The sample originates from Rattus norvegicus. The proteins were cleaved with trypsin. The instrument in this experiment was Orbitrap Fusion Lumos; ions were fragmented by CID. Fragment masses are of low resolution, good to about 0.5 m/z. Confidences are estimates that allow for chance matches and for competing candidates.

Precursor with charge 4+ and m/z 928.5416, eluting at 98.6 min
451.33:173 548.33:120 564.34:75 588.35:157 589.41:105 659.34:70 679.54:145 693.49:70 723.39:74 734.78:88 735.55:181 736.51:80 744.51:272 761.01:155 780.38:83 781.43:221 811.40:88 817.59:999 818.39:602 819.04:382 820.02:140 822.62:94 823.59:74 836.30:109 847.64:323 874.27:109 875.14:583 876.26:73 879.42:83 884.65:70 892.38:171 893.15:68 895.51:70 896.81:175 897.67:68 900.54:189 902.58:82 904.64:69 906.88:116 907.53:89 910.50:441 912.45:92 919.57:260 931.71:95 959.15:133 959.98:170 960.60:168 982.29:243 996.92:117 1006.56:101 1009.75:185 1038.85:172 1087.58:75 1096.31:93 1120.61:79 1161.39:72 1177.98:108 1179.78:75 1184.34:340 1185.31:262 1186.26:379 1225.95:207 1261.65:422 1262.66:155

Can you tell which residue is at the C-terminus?
Lysine, symbol K.

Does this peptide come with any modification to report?
Affirmative: a TMTpro tag on the N-terminus, a TMTpro tag on K2, a TMTpro tag on K13 and a TMTpro tag on K22.

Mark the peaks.
817.59	b13³⁺
875.14	b9²⁺
1261.65	y9
847.64	y10²⁺
919.57	y5
982.29	y13²⁺
1225.95	b13²⁺
1009.75	b12²⁺
451.33	y1
1038.85	y14²⁺
959.98	b11²⁺
761.01	b7²⁺
1262.66	y9 isotope
679.54	b6²⁺
1177.98	y16²⁺
1006.56	y6
931.71	b10²⁺ or b17³⁺
822.62	y4
1096.31	y15²⁺
902.58	y5-NH3 or b16³⁺
564.34	y2
693.49	y3

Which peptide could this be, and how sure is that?
- [+304.2071]-VK[+304.2071]ETQYYDILGVK[+304.2071]PSASPEEIK[+304.2071] 0.99

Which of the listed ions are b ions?
b6, b7, b9, b11, b12 and b13.